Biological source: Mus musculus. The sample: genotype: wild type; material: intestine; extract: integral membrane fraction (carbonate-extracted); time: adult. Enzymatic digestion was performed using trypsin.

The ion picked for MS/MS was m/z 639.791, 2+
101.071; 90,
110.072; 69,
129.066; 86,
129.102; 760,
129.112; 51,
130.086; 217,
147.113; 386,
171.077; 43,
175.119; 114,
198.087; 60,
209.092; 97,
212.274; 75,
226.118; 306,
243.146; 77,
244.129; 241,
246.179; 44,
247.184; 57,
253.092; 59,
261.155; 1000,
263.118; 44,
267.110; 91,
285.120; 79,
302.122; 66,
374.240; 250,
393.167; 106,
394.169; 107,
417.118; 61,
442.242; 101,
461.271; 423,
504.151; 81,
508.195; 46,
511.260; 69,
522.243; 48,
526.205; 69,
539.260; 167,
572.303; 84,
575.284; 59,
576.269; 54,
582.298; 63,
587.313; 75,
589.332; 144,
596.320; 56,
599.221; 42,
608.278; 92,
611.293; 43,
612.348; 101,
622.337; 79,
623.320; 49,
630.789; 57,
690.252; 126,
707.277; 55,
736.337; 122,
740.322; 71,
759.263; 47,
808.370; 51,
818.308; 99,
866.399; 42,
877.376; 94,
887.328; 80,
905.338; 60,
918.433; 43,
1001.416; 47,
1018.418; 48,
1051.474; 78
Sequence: GASSVHC[+47.9847]QSLNK
Confidence in the match: 90%
Competing matches: none found
Bonds covered: 8 of 11
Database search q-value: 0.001
Protein: Complement component receptor 1-like protein (Cr1l, Q64735)
Observed mass: 1277.567 Da
Residues the ladder does not order: G1-A2, S3-V5
Annotation: y2 261.155 | y1-H2O 129.102 | y4 461.271 | y1 147.113 | y3 374.240 | y2-NH3 244.129 | y1-NH3 130.086 | b6 539.260 | y5 589.332 | b7 690.252 | b8 818.308 | y7 877.376 | a2 101.071 | b2 129.066 | y5-NH3 572.303 | int HC[+47.9847]QS 504.151 | b9-H2O 887.328 | b4-H2O 285.120 | y2-H2O 243.146 | y6 740.322 | imm. H 110.072 | a6 511.260 | int HC[+47.9847]Q 417.118 | b3-H2O 198.087 | b9 905.338 | precursor-H2O++ 630.789 | b10 1018.418 | b10-NH3 1001.416